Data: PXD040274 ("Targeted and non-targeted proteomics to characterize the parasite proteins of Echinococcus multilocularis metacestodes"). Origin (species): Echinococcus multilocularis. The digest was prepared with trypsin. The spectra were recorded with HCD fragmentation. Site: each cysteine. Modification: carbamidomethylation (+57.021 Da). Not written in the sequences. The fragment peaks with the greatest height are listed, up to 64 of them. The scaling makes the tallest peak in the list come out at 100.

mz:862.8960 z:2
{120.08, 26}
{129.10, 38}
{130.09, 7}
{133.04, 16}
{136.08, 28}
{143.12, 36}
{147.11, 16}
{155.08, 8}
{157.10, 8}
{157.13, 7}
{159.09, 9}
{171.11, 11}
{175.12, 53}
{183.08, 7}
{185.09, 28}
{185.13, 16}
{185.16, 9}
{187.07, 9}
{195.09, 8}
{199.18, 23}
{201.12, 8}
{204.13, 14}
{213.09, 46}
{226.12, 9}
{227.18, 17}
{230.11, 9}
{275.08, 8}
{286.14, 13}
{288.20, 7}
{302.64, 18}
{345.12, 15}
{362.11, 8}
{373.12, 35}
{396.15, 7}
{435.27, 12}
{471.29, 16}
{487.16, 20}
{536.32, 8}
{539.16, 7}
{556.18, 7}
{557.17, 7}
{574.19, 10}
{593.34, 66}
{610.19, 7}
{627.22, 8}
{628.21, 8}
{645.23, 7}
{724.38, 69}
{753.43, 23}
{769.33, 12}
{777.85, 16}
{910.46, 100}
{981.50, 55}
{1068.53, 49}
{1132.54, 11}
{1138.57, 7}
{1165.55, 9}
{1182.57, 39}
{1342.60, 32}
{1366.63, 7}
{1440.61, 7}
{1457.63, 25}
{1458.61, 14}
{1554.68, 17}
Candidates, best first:
* AVPDCNSAWMGTFIR [near certain, 99%]
Mods: only the fixed ones | Elemental formula: C75H113N21O22S2 | Monoisotopic mass: 1723.7810 Da | Error: -2.1 ppm | Bonds covered: 13 of 14 | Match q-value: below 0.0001
Labelled peaks:
{120.08, 26} (F immonium)
{129.10, 38} (none)
{130.09, 7} (none)
{133.04, 16} (C(cam) immonium)
{136.08, 28} (none)
{143.12, 36} (a2)
{147.11, 16} (none)
{155.08, 8} (none)
{157.10, 8} (none)
{157.13, 7} (none)
{159.09, 9} (W immonium)
{171.11, 11} (b2)
{175.12, 53} (y1)
{183.08, 7} (none)
{185.09, 28} (int. PD-CO)
{185.13, 16} (none)
{185.16, 9} (none)
{187.07, 9} (none)
{195.09, 8} (none)
{199.18, 23} (none)
{201.12, 8} (none)
{204.13, 14} (none)
{213.09, 46} (int. PD)
{226.12, 9} (none)
{227.18, 17} (none)
{230.11, 9} (none)
{275.08, 8} (int. CN)
{286.14, 13} (none)
{288.20, 7} (y2)
{302.64, 18} (none)
{345.12, 15} (none)
{362.11, 8} (int. CNS)
{373.12, 35} (int. PDC)
{396.15, 7} (none)
{435.27, 12} (y3)
{471.29, 16} (none)
{487.16, 20} (int. PDCN)
{536.32, 8} (y4)
{539.16, 7} (none)
{556.18, 7} (none)
{557.17, 7} (none)
{574.19, 10} (int. PDCNS)
{593.34, 66} (y5)
{610.19, 7} (none)
{627.22, 8} (none)
{628.21, 8} (none)
{645.23, 7} (int. PDCNSA)
{724.38, 69} (y6)
{753.43, 23} (none)
{769.33, 12} (y13-NH3²⁺)
{777.85, 16} (y13²⁺)
{910.46, 100} (y7)
{981.50, 55} (y8)
{1068.53, 49} (y9)
{1132.54, 11} (none)
{1138.57, 7} (none)
{1165.55, 9} (y10-NH3)
{1182.57, 39} (y10)
{1342.60, 32} (y11)
{1366.63, 7} (none)
{1440.61, 7} (y12-NH3)
{1457.63, 25} (y12)
{1458.61, 14} (none)
{1554.68, 17} (y13)